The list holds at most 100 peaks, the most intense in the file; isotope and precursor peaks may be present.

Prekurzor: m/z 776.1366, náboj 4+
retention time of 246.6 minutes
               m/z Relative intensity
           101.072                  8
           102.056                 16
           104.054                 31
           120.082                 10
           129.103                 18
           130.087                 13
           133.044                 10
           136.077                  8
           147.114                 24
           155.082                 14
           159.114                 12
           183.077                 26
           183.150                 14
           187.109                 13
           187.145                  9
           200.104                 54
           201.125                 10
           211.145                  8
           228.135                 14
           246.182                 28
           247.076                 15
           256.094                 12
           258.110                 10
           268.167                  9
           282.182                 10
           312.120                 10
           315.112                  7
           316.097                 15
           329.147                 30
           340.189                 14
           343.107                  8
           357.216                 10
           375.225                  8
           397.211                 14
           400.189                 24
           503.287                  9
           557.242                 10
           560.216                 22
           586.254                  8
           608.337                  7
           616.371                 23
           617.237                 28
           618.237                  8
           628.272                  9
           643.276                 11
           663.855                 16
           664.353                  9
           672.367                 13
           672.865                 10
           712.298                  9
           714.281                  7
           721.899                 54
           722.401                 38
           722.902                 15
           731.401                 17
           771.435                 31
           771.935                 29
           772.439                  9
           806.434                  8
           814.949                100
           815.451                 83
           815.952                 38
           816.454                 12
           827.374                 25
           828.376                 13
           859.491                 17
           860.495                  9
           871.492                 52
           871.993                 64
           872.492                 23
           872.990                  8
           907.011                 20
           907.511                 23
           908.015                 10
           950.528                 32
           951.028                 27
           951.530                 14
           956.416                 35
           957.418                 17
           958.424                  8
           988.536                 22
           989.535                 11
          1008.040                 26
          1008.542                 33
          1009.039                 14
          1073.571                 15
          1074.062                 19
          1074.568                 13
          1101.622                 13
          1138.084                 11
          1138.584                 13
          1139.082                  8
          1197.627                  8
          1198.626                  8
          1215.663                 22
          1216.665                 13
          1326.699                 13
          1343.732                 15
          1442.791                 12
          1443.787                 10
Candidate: AQEAC[Carbamidomethyl]GPLEMDSALSVVQNLEKDLQEVK
Conf.: secure, 99%
Mods: carbamidomethylation on C5 | Theoretical neutral mass: 3100.5057 Da | Error: +3.7 ppm | Intensity explained: 90% | From protein: Talin-1 (TLN1, Q9Y490) | Species: Homo sapiens | Measured neutral mass: 3100.517 Da | Residues whose order the peaks leave open: A1-Q2, A4-C5, P7-L8
Explained peaks:
147.114	y1
246.182	y2
375.225	y3
503.287	y4
616.371	y5
731.401	y6
859.491	y7
988.536	y8
1101.622	y9
1215.663	y10
608.337	y10(2+)
1343.732	y11
672.367	y11(2+)
1442.791	y12
721.899	y12(2+)
771.435	y13(2+)
814.949	y14(2+)
871.492	y15(2+)
907.011	y16(2+)
950.528	y17(2+)
1008.040	y18(2+)
1073.571	y19(2+)
1138.084	y20(2+)
200.104	b2
329.147	b3
560.216	b5
617.237	b6
827.374	b8
956.416	b9
129.103	y1-H2O
130.087	y1-NH3
357.216	y3-H2O
1326.699	y11-NH3
663.855	y11-NH3(2+)
806.434	y14-NH3(2+)
183.077	b2-NH3
312.120	b3-NH3
155.082	int(GP)
159.114	int(SV-CO)
183.150	int(PL-CO)
187.109	int(SV)
201.125	int(LS)
211.145	int(PL)
228.135	int(VQ)
247.076	int(MD)
258.110	int(QE)
268.167	int(GPL)
315.112	int(C[Carbamidomethyl]GP)
340.189	int(PLE)
397.211	int(GPLE)
586.254	int(PLEMD)
101.072	Imm-Q
102.056	Imm-E
104.054	Imm-M
133.044	Imm-C(cam)
618.237	b6 13C
664.353	y11-NH3(2+) 13C
672.865	y11(2+) 13C
722.401	y12(2+) 13C
722.902	y12(2+) 13C2
771.935	y13(2+) 13C
772.439	y13(2+) 13C2
815.451	y14(2+) 13C
815.952	y14(2+) 13C2
816.454	y14(2+) 13C3
828.376	b8 13C
860.495	y7 13C
871.993	y15(2+) 13C
872.492	y15(2+) 13C2
872.990	y15(2+) 13C3
907.511	y16(2+) 13C
908.015	y16(2+) 13C2
951.028	y17(2+) 13C
951.530	y17(2+) 13C2
957.418	b9 13C
958.424	b9 13C2
989.535	y8 13C
1008.542	y18(2+) 13C
1009.039	y18(2+) 13C2
1138.584	y20(2+) 13C
1139.082	y20(2+) 13C2
1216.665	y10 13C
1443.787	y12 13C

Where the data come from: Sample species: Homo sapiens. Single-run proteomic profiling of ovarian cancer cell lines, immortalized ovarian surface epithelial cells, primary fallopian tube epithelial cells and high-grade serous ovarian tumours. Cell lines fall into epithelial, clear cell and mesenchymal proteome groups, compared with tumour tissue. Sample conditions: material: cell line; strain: IOSE397. The digest was prepared with trypsin. Fragmentation was carried out by HCD.